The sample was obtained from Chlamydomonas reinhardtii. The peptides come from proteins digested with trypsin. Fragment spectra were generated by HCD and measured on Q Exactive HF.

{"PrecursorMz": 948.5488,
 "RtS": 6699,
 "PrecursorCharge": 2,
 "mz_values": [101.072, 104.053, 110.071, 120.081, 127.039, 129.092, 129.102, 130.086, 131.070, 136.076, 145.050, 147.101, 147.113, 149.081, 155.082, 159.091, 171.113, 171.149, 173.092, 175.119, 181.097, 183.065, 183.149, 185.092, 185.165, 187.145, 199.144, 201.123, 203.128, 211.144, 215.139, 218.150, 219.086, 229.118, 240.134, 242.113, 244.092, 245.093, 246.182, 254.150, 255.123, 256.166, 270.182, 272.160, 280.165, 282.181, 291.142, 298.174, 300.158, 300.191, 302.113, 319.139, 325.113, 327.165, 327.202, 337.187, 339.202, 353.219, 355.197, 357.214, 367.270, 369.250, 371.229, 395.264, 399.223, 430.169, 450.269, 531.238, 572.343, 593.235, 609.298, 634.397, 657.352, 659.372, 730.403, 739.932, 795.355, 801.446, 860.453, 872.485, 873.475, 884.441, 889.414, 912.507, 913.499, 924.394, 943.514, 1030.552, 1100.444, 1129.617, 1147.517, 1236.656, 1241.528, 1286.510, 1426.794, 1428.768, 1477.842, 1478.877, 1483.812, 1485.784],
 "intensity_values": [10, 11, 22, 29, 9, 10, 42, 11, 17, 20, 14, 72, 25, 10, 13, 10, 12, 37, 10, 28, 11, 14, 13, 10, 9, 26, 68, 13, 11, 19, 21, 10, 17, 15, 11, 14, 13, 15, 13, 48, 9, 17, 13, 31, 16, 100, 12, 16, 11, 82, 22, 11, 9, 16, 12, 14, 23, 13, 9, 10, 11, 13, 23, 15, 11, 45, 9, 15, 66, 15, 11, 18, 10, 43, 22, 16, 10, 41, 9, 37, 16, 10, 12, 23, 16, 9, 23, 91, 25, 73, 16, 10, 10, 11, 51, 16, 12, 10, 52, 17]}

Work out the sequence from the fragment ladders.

The uncharged mass of the precursor at m/z 948.5488 (2+) is 1895.083 Da.

Beginning at water plus a proton (19.018), read the y ions from the C-terminus:
y1 147.113: +128.095 = K
y2 246.182: +99.069 = V
y 572.343: +326.161 = residues not identified by this step
y 659.372: +87.029 = S
y 730.403: +71.031 = A
y 801.446: +71.043 = A
y 872.485: +71.039 = A
y 943.514: +71.029 = A
y 1030.552: +87.038 = S
y 1129.617: +99.065 = V
y 1426.794: +297.177 = residues not identified by this step
y 1483.812: +57.018 = G
From the last y ion to the intact peptide (MH+): 412.28 = residues not identified by this step

Take a proton (1.007) as the start and read the b series from the N-terminus:
b2 199.144: +198.137 = a mass that would fit V + V
b3 300.191: +101.047 = T

Given the precursor mass, the b ion at 300.191 and the y ion at 1483.812 break bonds that are 113.09 apart: L/I

Partial sequence: [gap 198.137]TLG[gap 297.177]VSAAAAS[gap 326.161]VK. Any L could be I.

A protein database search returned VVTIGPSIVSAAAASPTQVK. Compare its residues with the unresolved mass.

Gap 198.137 -> VV (198.137)
Gap 297.177 -> PSI (297.169)
Gap 326.161 -> PTQ (326.159)
Calculated mass 1895.073 Da; observed 1895.083 Da.

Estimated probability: 0.99
Peak identities:
101.072 → immonium Q
129.102 → y(1)-H2O
130.086 → y(1)-NH3
147.113 → y(1)
171.149 → a(2)
199.144 → b(2)
242.113 → int GPS
246.182 → y(2)
254.150 → int TIG-H2O
272.160 → int TIG
280.165 → int PSI-H2O
282.181 → b(3)-H2O
298.174 → int PSI
300.191 → b(3)
327.165 → int PTQ
355.197 → int IGPS
357.214 → y(3)-NH3
371.229 → int VTIG
395.264 → b(4)-H2O
572.343 → y(5)
659.372 → y(6)
730.403 → y(7)
801.446 → y(8)
872.485 → y(9)
943.514 → y(10)
1030.552 → y(11)
1129.617 → y(12)
1426.794 → y(15)
1483.812 → y(16)